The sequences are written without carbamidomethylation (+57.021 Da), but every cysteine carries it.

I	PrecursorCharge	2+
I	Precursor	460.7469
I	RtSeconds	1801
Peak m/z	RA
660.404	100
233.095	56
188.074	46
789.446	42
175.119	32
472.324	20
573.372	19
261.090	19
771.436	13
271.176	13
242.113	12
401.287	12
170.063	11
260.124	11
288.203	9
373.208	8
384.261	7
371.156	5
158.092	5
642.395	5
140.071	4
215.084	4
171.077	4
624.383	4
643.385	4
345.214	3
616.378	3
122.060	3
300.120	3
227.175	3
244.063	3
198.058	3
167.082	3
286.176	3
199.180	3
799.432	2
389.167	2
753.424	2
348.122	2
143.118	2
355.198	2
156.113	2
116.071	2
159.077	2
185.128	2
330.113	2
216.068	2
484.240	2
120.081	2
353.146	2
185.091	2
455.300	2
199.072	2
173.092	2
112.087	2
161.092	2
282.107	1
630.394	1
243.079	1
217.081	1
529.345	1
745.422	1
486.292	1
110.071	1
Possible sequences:
  MESTALLR [99%]
Mods: none | Elemental formula: C38H69N11O13S | Calculated monoisotopic mass: 919.4797 Da | Explained intensity: 75% | Measured neutral mass: 919.479 Da
Interpreted peaks: 112.087 immonium R-NH3, 158.092 y1-NH3, 173.092 int TA, 175.119 y1, 185.128 int AL, 199.072 int ES-H2O, 199.180 int LL-CO, 217.081 int ES, 227.175 int LL, 233.095 a2, 242.113 int STA-H2O, 243.079 b2-H2O, 260.124 int STA, 261.090 b2, 271.176 y2-NH3, 286.176 int TAL, 288.203 y2, 330.113 b3-H2O, 348.122 b3, 373.208 int STAL, 384.261 y3-NH3, 389.167 int ESTA, 401.287 y3, 455.300 y4-NH3, 472.324 y4, 573.372 y5, 642.395 y6-H2O, 660.404 y6, 771.436 y7-H2O, 789.446 y7

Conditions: Sample details: run type: standard. Fragmentation was carried out by HCD. Source: synthetic peptides.